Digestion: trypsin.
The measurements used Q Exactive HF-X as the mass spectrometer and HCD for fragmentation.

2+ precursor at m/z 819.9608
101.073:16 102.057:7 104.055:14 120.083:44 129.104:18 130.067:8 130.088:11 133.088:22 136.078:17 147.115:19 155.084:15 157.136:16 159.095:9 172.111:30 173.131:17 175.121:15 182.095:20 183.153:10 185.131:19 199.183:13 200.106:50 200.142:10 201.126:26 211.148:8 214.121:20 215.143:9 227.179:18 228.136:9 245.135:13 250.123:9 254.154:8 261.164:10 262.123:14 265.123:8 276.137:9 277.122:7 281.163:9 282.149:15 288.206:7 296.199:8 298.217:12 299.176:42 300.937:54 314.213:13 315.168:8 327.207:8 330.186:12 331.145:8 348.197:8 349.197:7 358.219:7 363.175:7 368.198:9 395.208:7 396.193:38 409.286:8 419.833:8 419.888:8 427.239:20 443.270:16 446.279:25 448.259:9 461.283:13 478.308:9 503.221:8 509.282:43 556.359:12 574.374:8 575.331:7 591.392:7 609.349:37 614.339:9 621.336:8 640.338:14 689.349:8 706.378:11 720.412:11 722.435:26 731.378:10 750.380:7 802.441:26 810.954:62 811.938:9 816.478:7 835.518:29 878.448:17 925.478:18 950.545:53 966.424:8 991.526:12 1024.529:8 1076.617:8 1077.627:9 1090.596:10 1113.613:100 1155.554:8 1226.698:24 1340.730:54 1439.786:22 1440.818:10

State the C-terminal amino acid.
It is arginine (R).

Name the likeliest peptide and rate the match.
QAVNLYDLLYGTIR - almost certain

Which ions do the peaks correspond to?
101.073	a1
136.078	imm. Y
172.111	a2
175.121	y1
182.095	b2-H2O
199.183	internal LL-CO
200.106	b2
200.142	internal NL-CO
214.121	internal VN
215.143	internal TI
227.179	internal LL
228.136	internal NL
281.163	b3-H2O
282.149	b3-NH3
288.206	y2
299.176	b3
327.207	internal VNL
395.208	b4-H2O
396.193	b4-NH3
446.279	y4
509.282	b5-NH3
609.349	y5
720.412	y12++
722.435	y6
810.954	parent-H2O++
835.518	y7
950.545	y8
1113.613	y9
1226.698	y10
1340.730	y11

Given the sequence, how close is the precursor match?
The theoretical value, m/z 819.9461, yields a relative error of +17.9 ppm.

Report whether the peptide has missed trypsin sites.
Zero.

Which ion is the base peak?
m/z 1113.613: y9, the last 9 residues (YDLLYGTIR), charge 1+.